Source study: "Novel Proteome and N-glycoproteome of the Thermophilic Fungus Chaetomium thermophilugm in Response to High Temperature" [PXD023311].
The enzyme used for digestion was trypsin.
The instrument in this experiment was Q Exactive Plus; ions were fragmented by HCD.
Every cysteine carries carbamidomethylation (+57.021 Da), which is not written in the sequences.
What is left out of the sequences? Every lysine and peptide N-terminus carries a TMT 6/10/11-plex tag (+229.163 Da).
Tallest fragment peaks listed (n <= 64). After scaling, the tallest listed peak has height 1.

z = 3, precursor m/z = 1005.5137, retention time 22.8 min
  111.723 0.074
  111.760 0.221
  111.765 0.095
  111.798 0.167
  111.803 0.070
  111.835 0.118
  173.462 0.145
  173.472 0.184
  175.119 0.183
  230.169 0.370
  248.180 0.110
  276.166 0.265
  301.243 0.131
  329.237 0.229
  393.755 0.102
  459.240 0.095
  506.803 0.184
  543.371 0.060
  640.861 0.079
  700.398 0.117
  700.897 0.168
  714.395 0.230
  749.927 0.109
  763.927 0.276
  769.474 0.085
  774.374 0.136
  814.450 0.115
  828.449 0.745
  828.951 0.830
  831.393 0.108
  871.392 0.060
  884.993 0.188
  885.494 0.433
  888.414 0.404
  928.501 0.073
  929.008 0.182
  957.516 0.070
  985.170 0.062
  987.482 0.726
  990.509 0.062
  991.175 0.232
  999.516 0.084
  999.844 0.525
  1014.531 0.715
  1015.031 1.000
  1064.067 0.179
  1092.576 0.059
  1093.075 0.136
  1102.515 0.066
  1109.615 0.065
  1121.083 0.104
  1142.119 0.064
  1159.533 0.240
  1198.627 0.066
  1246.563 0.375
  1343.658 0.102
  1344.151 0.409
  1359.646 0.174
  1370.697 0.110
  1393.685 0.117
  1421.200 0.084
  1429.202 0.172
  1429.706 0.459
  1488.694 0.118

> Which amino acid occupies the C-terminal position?
Arginine, written R.

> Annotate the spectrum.
175.119 → y1
276.166 → y2
774.374 → y7
831.393 → y8
888.414 → y9
987.482 → y10
1102.515 → y11
1159.533 → y12
1246.563 → y13
1359.646 → y14
1488.694 → y15
1343.658 → y27++
329.237 → b1
543.371 → b3
393.755 → b5++
506.803 → b7++
640.861 → b11++
714.395 → b12++
763.927 → b13++
828.449 → b14++
884.993 → b15++
928.501 → b16++
1014.531 → b18++
1064.067 → b19++
1092.576 → b20++
1121.083 → b21++
871.392 → y9-NH3
769.474 → b5-NH3
1109.615 → b9-NH3
301.243 → a1
999.516 → parent-H2O+++
999.844 → parent-NH3+++
230.169 → intact tag
828.951 → b14++ iso1
1015.031 → b18++ iso1
1093.075 → b20++ iso1

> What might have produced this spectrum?
VTLSRPEGGPGFVEISGDVGGPGTNETR, very strong, 99%

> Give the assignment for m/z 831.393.
The ion y8 accounts for m/z 831.393: the last 8 residues (GPGTNETR), charge 1+.

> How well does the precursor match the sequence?
Theoretical m/z = 1005.5175, thus error = -3.8 ppm.

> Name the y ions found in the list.
y1, y2, y7, y8, y9, y10, y11, y12, y13, y14, y15 and y27.

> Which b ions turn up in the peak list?
b1, b3, b5, b7, b11, b12, b13, b14, b15, b16, b18, b19, b20 and b21.